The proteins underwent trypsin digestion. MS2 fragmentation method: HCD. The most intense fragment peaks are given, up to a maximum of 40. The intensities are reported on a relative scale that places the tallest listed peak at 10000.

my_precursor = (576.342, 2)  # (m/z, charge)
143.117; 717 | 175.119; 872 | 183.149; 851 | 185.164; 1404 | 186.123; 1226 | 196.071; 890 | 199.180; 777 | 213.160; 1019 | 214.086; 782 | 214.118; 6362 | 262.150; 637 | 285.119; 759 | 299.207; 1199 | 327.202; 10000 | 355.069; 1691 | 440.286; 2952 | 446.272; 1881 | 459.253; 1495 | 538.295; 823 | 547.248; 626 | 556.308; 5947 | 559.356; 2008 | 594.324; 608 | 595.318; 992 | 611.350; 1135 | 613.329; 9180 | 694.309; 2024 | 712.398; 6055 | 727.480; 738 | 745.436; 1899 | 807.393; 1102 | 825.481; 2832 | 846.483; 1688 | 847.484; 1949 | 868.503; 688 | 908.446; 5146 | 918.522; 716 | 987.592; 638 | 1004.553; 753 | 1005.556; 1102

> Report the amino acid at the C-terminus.
That is lysine (K).

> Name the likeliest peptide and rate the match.
(carb)-GILLVGPPGTGK, confident, 99%

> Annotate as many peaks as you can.
185.16,int LV-CO
186.12,a2
213.16,int LV
214.12,b2
299.21,a3
327.20,b3
440.29,b4
459.25,y5
538.30,y6-H2O
556.31,y6
595.32,y7-H2O
613.33,y7
712.40,y8
825.48,y9

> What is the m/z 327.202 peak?
The signal at m/z 327.202 corresponds to b3, namely the first 3 residues (GIL), charge 1+.

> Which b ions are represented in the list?
b2, b3 and b4.

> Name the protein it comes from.
ATP-dependent zinc metalloprotease YME1L1 (YME1L1, Q96TA2), residues 374 to 385.